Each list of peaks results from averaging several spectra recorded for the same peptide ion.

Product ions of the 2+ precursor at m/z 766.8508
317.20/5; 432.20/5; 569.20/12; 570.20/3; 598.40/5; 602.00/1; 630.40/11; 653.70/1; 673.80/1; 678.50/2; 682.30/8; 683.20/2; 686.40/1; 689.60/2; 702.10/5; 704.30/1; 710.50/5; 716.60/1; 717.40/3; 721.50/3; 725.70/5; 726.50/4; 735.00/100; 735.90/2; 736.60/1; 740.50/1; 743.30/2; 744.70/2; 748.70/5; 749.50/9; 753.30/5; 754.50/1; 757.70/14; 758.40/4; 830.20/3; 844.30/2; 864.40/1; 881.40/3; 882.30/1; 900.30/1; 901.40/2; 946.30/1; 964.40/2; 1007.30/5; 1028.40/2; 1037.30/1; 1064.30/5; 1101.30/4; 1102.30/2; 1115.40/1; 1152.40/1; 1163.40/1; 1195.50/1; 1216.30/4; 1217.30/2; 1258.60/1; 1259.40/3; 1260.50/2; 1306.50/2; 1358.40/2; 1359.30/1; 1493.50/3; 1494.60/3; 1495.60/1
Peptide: LC(+57.02)GSSM(+15.99)QALHDAAR
Probability: 99%
Mods: carbamidomethylation on C2 and oxidation on M6; Explained intensity: 30%; Bonds covered: 8 of 13; Organism: Escherichia coli; Order taken from the database: G3-M6, A12-R14
Identified fragments: 317.20 y3 +AAR; 432.20 y4 +D; 569.20 y5 +H; 682.30 y6 +L; 753.30 y7 +A; 881.40 y8 +Q; 630.40 y12²⁺; 710.50 y13²⁺ +C(+57.02); 964.40 b9; 1101.30 b10 +H; 1216.30 b11 +D; 757.70 parent-H2O²⁺; 570.20 y5 iso1; 683.20 y6 iso1; 882.30 y8 iso1; 1102.30 b10 iso1; 1217.30 b11 iso1

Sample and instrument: This one is from Escherichia coli. Which fragmentation method? CID. MS2 resolution: low (0.5 m/z tolerance).